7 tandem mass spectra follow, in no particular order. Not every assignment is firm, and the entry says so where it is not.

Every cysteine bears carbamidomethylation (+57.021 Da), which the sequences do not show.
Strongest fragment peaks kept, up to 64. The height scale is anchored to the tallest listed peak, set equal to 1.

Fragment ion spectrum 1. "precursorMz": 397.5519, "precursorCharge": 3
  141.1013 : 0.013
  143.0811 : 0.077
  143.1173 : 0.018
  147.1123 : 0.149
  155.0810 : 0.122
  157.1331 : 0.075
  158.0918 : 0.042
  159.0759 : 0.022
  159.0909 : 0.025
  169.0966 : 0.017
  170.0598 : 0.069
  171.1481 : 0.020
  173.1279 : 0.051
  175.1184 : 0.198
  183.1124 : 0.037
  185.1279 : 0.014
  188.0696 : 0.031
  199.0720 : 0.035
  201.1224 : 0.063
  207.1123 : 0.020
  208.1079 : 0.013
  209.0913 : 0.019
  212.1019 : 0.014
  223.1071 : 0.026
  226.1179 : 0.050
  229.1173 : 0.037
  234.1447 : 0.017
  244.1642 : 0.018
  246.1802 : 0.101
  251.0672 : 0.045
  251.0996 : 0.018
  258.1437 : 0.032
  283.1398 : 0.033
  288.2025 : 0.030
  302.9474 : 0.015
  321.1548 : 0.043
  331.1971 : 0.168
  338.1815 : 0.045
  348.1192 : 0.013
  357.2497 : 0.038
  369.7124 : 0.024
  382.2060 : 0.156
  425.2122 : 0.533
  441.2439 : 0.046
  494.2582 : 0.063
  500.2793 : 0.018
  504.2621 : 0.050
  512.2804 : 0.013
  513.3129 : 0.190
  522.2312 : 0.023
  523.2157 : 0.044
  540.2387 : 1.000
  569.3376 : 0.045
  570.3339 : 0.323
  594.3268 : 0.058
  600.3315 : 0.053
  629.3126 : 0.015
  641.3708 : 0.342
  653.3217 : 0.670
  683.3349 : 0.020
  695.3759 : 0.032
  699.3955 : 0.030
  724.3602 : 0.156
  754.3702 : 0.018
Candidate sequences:
#1 APAPIPESPPSK (90%)
Precursor mass error: -0.4 ppm
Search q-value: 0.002
Protein match: High affinity immunoglobulin alpha and immunoglobulin mu Fc receptor (FCAMR, Q8WWV6)
Marked peaks: a(2) 141.10 | y(1) 147.11 | b(2) 169.10 | y(2) 234.14 | y(5) 2+ 258.14 | y(3) 331.20

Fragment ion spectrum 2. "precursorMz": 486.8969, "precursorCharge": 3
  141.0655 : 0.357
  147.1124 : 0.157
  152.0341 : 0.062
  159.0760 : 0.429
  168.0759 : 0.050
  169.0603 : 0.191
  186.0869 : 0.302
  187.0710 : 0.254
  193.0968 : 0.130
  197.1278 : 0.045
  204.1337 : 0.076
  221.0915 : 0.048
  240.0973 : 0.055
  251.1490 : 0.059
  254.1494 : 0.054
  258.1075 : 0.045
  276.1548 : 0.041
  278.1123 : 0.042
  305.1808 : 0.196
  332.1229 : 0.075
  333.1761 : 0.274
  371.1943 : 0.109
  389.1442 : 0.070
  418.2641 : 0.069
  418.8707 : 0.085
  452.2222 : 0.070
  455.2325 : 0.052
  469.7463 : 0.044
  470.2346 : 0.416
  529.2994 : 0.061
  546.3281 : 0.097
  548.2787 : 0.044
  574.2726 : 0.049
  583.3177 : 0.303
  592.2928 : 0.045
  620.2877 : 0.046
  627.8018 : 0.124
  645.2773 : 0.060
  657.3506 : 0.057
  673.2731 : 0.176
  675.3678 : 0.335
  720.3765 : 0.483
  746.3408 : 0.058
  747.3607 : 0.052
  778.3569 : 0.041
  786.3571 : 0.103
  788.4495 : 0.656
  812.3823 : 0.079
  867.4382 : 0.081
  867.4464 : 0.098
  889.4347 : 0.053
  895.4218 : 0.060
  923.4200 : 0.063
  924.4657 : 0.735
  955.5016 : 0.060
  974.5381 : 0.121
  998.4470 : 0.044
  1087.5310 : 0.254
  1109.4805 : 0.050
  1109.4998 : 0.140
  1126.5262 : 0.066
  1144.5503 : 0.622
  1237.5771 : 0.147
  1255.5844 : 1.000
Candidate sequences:
#1 GEQGYGFHLHGEK (99%)
Precursor mass error: +0.1 ppm
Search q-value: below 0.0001
Protein match: Na(+)/H(+) exchange regulatory cofactor NHE-RF2 (NHERF2, Q15599)
Marked peaks: y(1) 147.11 | a(2) 159.08 | b(2)-H2O 169.06 | QG internal 186.09 | b(2) 187.07 | GY-CO internal 193.10 | GY internal 221.09 | EQ-H2O internal 240.10 | HL internal 251.15 | EQ internal 258.11 | y(2) 276.15 | GYG internal 278.11 | y(3) 333.18 | y(4)-H2O 452.22 | y(4) 470.23 | y(5) 583.32 | y(11)-H2O 2+ 627.80 | y(6) 720.38 | y(7) 867.45 | y(8) 924.47 | y(9) 1087.53 | b(10)-NH3 1109.48 | y(10) 1144.55 | y(11)-NH3 1255.58

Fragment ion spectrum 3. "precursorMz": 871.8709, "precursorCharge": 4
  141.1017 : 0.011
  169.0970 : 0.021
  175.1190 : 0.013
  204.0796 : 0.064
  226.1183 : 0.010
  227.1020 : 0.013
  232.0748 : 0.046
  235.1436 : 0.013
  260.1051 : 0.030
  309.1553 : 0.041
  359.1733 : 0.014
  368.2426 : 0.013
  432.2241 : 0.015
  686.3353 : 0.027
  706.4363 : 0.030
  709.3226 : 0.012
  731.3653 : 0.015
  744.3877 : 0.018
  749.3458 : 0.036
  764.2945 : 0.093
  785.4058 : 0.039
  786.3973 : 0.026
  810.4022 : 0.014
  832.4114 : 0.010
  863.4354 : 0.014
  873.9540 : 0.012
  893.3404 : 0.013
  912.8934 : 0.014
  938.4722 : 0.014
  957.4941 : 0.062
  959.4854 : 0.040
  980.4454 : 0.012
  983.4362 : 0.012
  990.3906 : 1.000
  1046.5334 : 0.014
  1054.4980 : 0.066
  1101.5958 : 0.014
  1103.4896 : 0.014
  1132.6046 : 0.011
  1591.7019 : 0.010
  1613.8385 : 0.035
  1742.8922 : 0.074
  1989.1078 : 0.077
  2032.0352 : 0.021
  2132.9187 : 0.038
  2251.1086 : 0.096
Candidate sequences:
#1 CAPGYFHFPLCQLCGCSPAGTLPEGCDEAGR (90%)
Precursor mass error: -0.5 ppm
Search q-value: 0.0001
Protein match: Laminin subunit alpha-5 (LAMA5, O15230)
Marked peaks: AP-CO internal 141.10 | AP internal 169.10 | y(1) 175.12 | a(2) 204.08 | APG internal 226.12 | PE internal 227.10 | b(2) 232.07 | y(4) 432.22 | y(7) 764.29 | y(8) 893.34 | y(9) 990.39 | y(10) 1103.49 | b(13) 1591.70

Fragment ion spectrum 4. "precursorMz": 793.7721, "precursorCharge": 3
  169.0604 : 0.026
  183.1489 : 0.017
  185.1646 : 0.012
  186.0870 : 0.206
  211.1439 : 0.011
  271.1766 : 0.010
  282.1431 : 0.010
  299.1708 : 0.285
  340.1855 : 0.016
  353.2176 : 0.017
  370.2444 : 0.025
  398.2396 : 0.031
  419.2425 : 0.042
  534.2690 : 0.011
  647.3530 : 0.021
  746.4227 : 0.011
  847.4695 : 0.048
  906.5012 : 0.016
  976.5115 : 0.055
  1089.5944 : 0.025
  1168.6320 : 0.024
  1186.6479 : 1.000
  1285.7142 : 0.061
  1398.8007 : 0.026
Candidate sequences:
#1 LPLPEQGSPLEAQLDAFVSVLR (60%)
Marked peaks: a(2) 183.15 | b(2) 211.14 | y(2)-NH3 271.18 | y(3)-NH3 370.24 | y(8) 906.50

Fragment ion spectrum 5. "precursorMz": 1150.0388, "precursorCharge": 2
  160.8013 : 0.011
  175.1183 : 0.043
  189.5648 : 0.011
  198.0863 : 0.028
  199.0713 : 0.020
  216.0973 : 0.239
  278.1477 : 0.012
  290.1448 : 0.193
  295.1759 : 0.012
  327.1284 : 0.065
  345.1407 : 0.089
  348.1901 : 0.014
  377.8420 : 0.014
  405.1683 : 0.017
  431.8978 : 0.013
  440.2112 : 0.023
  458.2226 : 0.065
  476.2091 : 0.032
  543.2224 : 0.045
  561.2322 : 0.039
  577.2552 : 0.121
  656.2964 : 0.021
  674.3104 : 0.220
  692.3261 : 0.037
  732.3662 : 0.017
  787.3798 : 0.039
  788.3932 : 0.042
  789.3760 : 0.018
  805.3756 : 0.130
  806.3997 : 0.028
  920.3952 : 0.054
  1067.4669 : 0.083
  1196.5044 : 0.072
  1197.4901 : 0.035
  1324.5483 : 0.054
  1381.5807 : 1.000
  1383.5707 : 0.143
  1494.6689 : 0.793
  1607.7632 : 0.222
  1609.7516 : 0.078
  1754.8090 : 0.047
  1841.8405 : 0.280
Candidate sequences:
#1 NTEISFILGQEFDEVTADDR (99%)
Precursor mass error: -0.9 ppm
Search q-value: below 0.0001
Protein match: Fatty acid-binding protein, adipocyte (FABP4, P15090)
Marked peaks: y(1) 175.12 | b(2)-H2O 198.09 | b(2)-NH3 199.07 | b(2) 216.10 | y(2) 290.14 | b(3)-H2O 327.13 | b(3) 345.14 | ISF internal 348.19 | y(3) 405.17 | b(4)-H2O 440.21 | b(4) 458.22 | y(4) 476.21 | y(5) 577.26 | b(6)-H2O 674.31 | b(6) 692.33 | y(7) 805.38 | y(8) 920.40 | y(9) 1067.47 | y(10) 1196.50 | y(11) 1324.55 | y(12) 1381.58 | y(13) 1494.67 | y(14) 1607.76 | y(15) 1754.81 | y(16) 1841.84

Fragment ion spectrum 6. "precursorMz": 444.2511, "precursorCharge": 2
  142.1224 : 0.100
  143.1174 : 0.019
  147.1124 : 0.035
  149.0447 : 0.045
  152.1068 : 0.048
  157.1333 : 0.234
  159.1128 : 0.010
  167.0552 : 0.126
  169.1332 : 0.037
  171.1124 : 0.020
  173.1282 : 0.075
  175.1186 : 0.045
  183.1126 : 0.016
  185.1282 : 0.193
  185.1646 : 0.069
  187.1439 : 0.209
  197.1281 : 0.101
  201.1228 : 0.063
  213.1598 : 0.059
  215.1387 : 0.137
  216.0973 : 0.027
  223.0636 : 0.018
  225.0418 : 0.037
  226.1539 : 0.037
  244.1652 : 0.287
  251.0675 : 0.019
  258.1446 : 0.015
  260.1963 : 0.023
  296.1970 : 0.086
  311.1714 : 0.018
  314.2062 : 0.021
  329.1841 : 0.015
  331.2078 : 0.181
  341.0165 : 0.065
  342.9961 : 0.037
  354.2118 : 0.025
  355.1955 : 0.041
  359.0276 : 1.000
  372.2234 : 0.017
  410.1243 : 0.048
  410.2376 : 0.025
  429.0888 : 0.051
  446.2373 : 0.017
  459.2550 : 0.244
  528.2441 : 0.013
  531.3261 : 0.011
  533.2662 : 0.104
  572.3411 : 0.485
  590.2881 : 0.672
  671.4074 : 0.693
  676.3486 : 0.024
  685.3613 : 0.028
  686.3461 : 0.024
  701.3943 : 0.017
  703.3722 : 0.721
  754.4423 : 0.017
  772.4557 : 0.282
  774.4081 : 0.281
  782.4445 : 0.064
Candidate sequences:
#1 LALGSDGVR (99%)
Precursor mass error: +0.5 ppm
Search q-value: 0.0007
Protein match: Unconventional myosin-Ic (MYO1C, O00159)
Marked peaks: a(2) 157.13 | y(1) 175.12 | b(2) 185.13 | LGS internal 258.14 | ALGS internal 329.18 | y(3) 331.21 | y(4) 446.24 | y(5) 533.27 | y(6) 590.29 | y(7)-H2O 685.36 | y(7)-NH3 686.35 | y(7) 703.37 | y(8) 774.41

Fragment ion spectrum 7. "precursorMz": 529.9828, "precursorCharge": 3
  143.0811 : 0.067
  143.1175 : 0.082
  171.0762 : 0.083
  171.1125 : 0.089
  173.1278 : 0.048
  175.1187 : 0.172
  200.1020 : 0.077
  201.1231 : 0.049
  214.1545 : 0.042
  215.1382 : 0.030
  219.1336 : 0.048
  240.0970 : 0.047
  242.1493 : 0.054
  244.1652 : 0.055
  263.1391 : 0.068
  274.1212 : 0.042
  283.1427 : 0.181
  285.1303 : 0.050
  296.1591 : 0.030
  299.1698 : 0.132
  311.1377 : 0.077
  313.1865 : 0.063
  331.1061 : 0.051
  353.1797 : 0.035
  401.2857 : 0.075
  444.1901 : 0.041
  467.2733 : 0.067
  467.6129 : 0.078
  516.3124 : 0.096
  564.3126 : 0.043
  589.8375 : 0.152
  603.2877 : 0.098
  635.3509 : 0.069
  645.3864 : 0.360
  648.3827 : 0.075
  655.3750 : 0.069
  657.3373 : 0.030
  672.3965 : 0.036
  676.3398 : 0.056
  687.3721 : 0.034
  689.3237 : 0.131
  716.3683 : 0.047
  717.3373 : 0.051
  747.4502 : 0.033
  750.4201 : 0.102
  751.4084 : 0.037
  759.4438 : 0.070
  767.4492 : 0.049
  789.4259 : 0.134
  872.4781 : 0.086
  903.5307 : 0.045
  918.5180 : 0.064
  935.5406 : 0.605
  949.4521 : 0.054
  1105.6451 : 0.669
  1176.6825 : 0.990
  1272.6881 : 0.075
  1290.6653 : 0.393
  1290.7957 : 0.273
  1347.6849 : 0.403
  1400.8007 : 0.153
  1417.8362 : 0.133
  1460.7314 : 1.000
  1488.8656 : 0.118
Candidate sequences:
#1 VAQLAGLPAPLRPER (99%)
Precursor mass error: +0.6 ppm
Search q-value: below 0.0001
Protein match: Dendrin (DDN, O94850)
Marked peaks: a(2) 143.12 | b(2) 171.11 | y(1) 175.12 | AQ internal 200.10 | QL-CO internal 214.15 | QL internal 242.15 | b(3) 299.17 | AQL internal 313.19 | y(12) 2+ 645.39 | y(6)-NH3 750.42 | y(6) 767.45 | y(8)-NH3 918.52 | y(8) 935.54 | y(10) 1105.65 | y(11) 1176.68 | y(13)-NH3 1400.80 | y(13) 1417.84 | y(14) 1488.87

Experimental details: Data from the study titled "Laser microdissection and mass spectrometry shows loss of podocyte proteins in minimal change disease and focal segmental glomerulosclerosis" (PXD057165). Sampled organism(s): Homo sapiens. The digesting enzyme was trypsin. The instrument was Q Exactive.